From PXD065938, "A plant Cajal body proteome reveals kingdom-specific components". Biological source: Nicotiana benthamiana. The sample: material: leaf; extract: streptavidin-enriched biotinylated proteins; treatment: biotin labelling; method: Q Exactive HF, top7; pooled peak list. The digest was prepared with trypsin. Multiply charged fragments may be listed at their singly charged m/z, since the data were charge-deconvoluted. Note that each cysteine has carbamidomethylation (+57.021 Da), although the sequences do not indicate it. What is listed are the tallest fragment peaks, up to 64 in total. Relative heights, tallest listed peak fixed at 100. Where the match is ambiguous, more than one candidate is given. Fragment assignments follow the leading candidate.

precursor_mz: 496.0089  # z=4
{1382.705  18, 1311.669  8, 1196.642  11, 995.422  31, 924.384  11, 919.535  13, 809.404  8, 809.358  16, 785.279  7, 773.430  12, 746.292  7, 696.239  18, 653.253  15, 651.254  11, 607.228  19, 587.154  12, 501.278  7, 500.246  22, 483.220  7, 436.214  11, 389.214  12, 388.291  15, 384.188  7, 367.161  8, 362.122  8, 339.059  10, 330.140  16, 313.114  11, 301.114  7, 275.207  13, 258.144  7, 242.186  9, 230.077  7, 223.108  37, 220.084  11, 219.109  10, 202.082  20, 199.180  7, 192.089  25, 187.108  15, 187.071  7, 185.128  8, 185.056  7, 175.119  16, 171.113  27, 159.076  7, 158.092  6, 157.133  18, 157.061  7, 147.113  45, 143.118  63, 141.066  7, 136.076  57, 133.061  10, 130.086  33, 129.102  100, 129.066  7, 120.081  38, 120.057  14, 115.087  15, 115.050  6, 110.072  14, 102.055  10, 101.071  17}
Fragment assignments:
y1-H2O	129.102
a2	143.118
immonium Y	136.076
y1	147.113
y1-NH3	130.086
b2	171.113
b5	500.246
y11	1382.705
immonium Q	101.071
int. SNQ	330.140
y3	388.291
y7	919.535
y2	275.207
y9	1196.642
y10	1311.669
int. ADN	301.114
b3	258.144
b5-NH3	483.220
Interpretation: AVSNQVADNYYRPDLKK
Confidence in the match: secure, 99%
Runners-up: none found
Precursor error: +0.0 ppm
Cleavages seen: 10 of 16
Neutral mass: 1980.006 Da
Order not shown by the fragments: A1-V2, N4-Q5, N9-Y10, Y11-D14